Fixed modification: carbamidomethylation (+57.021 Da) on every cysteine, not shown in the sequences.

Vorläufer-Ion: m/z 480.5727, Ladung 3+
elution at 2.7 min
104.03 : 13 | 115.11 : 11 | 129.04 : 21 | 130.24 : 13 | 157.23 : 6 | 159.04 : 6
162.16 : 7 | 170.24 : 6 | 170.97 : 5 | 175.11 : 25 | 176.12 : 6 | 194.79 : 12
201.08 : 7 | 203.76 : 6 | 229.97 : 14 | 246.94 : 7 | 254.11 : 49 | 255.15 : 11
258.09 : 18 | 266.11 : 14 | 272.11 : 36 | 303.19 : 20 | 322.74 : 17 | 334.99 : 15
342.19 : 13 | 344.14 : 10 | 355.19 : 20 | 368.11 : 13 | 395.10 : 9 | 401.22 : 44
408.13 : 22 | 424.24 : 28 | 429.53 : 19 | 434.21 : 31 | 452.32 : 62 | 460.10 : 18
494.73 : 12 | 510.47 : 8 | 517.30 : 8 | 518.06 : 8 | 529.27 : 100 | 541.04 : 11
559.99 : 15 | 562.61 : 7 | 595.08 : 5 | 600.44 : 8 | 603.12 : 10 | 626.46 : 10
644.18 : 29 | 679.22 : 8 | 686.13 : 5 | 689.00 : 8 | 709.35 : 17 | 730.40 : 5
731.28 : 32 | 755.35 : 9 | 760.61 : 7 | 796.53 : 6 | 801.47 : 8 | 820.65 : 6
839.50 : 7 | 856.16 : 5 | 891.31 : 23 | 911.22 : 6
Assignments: 129.04 (a1 or y1-18), 254.11 (b2), 303.19 (y2), 322.74 (y5^2), 355.19 (b6^2), 424.24 (a4), 434.21 (b4-18), 452.32 (b4), 494.73 (y8^2), 529.27 (y4), 644.18 (y5), 709.35 (b6), 731.28 (y6), 891.31 (y7), 911.22 (b8)
Likeliest peptide: RPPTPCSDPERK, probability 99%
Formula: C59H98N20O20S | Calculated monoisotopic mass: 1438.6987 Da | Precursor mass error: -1.7 ppm | Bonds covered: 7 of 11

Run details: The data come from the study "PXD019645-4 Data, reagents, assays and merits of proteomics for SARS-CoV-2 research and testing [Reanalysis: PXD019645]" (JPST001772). Proteins were subjected to digestion with trypsin. The instrument used was Orbitrap Fusion Lumos. Fragment m/z values are accurate only to about 0.5.